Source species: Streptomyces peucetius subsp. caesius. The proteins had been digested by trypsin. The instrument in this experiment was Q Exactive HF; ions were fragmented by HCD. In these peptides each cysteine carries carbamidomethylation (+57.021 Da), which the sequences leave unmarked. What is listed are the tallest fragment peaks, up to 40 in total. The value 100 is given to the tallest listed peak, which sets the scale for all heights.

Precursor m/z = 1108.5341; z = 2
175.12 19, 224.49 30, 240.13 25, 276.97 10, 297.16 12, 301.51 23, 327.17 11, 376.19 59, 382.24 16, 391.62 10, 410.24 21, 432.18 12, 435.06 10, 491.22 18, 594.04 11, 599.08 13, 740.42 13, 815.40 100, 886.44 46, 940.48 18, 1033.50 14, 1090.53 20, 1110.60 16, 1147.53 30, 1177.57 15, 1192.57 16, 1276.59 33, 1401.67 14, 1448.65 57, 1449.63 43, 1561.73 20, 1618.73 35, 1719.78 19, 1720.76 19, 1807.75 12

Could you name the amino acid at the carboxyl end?
R, that is, arginine.

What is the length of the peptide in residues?
22 amino acid residues.

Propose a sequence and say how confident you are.
- [Gln->pyro-Glu]-QKGLSTGLGDEGGFAPNLDSNR 99%

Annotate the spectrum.
  175.12 y1
  376.19 y3
  491.22 y4
  815.40 y7
  886.44 y8
  1033.50 y9
  1090.53 y10
  1147.53 y11
  1276.59 y12
  1448.65 y14
  1561.73 y15
  1618.73 y16
  1719.78 y17
  240.13 b2
  297.16 b3
  410.24 b4
  940.48 b10
  1401.67 b15
  382.24 a4

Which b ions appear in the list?
b2, b3, b4, b10 and b15.

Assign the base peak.
m/z 815.40 is due to y7, that is, the last 7 residues (PNLDSNR), charge 1+.

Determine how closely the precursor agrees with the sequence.
The error is +1.4 ppm, given a calculated m/z of 1108.5325.